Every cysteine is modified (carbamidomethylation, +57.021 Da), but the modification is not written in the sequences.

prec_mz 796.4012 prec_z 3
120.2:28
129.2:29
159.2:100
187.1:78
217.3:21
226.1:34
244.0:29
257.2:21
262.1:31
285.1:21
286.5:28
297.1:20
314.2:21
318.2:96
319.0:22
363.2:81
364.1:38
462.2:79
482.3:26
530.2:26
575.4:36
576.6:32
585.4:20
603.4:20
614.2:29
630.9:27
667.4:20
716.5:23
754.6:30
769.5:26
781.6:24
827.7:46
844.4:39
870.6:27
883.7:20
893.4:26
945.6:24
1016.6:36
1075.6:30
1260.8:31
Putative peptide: SVMADVLQNAVNEANQQIVTDK
Posterior probability: 99%
Mods: none
Molecular formula: C99H167N29O37S
Calculated mass: 2386.1798 Da
Mass error: +0.8 ppm
Backbone bonds with an ion: 10 of 21
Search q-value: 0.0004
From protein: Trigger factor (tig, A9W5F4)
Species: Methylorubrum extorquens
Neutral mass: 2386.182 Da
Residues whose order the peaks leave open: S1-V2, A4-V6, L7-Q8, N9-E13, N15-Q17, D21-K22
Identified fragments:
120.2:28 (none)
129.2:29 (none)
159.2:100 (a2)
187.1:78 (b2)
217.3:21 (none)
226.1:34 (none)
244.0:29 (y2-H2O)
257.2:21 (none)
262.1:31 (y2)
285.1:21 (none)
286.5:28 (none)
297.1:20 (none)
314.2:21 (none)
318.2:96 (b3)
319.0:22 (none)
363.2:81 (y3)
364.1:38 (none)
462.2:79 (y4)
482.3:26 (none)
530.2:26 (none)
575.4:36 (y5)
576.6:32 (none)
585.4:20 (none)
603.4:20 (b6)
614.2:29 (none)
630.9:27 (none)
667.4:20 (none)
716.5:23 (none)
754.6:30 (none)
769.5:26 (none)
781.6:24 (none)
827.7:46 (none)
844.4:39 (b8)
870.6:27 (none)
883.7:20 (none)
893.4:26 (y16^2)
945.6:24 (y8)
1016.6:36 (y9)
1075.6:30 (none)
1260.8:31 (none)

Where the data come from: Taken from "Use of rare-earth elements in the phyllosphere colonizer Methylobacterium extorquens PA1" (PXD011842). In terms of species, the sample is from Methylorubrum extorquens PA1. Recorded for this sample: strain: PA1; material: bacterial cells. Proteolysis was carried out with trypsin. Spectra from Orbitrap Fusion, fragmentation method HCD. The fragment scans are low resolution (about ±0.5 m/z).